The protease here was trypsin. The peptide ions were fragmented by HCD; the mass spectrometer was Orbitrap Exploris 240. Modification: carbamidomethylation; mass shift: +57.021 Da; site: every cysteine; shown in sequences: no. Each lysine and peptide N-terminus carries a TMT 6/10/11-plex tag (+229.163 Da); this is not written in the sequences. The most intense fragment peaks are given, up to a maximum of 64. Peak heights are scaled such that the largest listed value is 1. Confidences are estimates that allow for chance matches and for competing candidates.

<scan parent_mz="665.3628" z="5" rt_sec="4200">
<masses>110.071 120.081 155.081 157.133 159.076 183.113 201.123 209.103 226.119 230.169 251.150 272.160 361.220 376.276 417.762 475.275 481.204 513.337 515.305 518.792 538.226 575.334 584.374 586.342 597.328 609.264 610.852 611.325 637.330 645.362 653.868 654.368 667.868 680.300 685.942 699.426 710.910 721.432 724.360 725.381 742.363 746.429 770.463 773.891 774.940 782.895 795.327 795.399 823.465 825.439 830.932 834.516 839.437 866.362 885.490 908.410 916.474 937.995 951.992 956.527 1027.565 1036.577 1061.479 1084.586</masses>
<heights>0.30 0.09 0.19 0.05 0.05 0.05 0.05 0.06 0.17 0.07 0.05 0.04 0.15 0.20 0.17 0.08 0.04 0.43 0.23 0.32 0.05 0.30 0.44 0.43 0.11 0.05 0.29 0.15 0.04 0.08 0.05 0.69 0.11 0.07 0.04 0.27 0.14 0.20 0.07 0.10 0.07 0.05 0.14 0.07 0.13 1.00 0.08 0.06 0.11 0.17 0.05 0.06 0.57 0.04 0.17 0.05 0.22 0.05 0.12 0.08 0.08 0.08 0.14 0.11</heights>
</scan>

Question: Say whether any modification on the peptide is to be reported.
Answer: Yes, this peptide carries deamidation on N7.

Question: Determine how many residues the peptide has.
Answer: 29 residues in total.

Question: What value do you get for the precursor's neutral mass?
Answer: It comes to 3321.778 Da, via (m/z − 1.00728) × 5.

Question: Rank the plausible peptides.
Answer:
- VADALAN[Deamidated]AAGHLDDLPGALSALSDLHAHK, 0.99

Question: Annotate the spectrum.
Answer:
110.071 immonium H
155.081 int PG
159.076 int SA
183.113 int LS-H2O
201.123 int LS
209.103 int HA
226.119 int PGA
230.169 tag ion
251.150 int HL
272.160 int ALS
361.220 y4++
376.276 y1
417.762 y5++
475.275 y6++
481.204 int HLDD
513.337 y2
515.305 b3
518.792 y7++
575.334 y8++
584.374 y3
586.342 b4
610.852 y9++
611.325 b11++
645.362 y10-H2O++
654.368 y10++
667.868 b12++
699.426 b5
710.910 y11++
721.432 y4
725.381 b13++
746.429 y12++
770.463 b6
773.891 b14-H2O++
774.940 y13++
782.895 b14++
823.465 y14++
834.516 y5
839.437 b15++
885.490 b7
916.474 b17++
951.992 b18++
956.527 b8
1027.565 b9
1036.577 y7
1084.586 b10

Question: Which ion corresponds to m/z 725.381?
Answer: m/z 725.381, ion b13++, the first 13 residues (VADALANAAGHLD), charge 2+.

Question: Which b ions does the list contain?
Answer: b3, b4, b5, b6, b7, b8, b9, b10, b11, b12, b13, b14, b15, b17 and b18.